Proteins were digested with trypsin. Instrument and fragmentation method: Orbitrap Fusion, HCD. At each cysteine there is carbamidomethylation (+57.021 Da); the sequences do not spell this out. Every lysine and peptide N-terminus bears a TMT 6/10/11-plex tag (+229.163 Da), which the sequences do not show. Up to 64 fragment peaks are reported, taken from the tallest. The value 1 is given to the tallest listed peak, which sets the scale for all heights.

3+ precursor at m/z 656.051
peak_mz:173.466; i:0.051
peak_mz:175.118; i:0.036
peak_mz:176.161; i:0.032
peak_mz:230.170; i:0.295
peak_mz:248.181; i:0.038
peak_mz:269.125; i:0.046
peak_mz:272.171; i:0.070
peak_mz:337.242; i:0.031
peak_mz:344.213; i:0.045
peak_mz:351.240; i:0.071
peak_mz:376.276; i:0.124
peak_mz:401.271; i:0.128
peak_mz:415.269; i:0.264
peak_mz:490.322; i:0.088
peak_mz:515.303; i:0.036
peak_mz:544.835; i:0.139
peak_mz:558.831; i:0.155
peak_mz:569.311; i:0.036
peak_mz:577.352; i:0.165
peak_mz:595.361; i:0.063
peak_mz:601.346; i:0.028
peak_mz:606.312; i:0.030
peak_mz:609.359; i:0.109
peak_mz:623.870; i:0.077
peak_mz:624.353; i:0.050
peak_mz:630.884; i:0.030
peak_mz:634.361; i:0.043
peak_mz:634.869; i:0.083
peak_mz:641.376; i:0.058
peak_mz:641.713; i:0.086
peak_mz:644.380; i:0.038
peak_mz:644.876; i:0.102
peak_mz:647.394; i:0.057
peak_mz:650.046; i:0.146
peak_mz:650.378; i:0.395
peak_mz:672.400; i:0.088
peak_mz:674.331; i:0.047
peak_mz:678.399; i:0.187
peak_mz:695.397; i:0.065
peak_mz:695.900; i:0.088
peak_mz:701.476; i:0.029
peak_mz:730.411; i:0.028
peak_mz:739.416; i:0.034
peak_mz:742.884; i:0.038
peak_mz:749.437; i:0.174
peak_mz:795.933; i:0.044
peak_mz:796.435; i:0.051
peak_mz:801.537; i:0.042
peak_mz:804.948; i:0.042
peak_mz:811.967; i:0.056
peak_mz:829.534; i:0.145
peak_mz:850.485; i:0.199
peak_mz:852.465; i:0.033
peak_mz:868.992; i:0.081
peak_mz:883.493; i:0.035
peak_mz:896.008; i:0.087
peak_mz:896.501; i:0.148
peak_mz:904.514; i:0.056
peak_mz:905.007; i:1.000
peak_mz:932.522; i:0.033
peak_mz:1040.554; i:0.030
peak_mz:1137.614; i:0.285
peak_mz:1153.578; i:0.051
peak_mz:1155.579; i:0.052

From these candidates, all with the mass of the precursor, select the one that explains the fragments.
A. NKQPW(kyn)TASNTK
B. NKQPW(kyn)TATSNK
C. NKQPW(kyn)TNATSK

Answer: B

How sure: 0.90
Assigned peaks:
* 376.276 = y1
* 490.322 = y2
* 577.352 = y3
* 678.399 = y4
* 749.437 = y5
* 850.485 = y6
* 1040.554 = y7
* 1137.614 = y8
* 569.311 = y8++
* 811.967 = y10++
* 344.213 = b1
* 701.476 = b2
* 351.240 = b2++
* 829.534 = b3
* 415.269 = b3++
* 558.831 = b5++
* 609.359 = b6++
* 644.876 = b7++
* 695.397 = b8++
* 795.933 = b10++
* 730.411 = b9-NH3++
* 801.537 = a3
* 650.046 = parent-H2O+++
* 650.378 = parent-NH3+++
* 230.170 = tag ion
* 695.900 = b8++ iso1
* 796.435 = b10++ iso1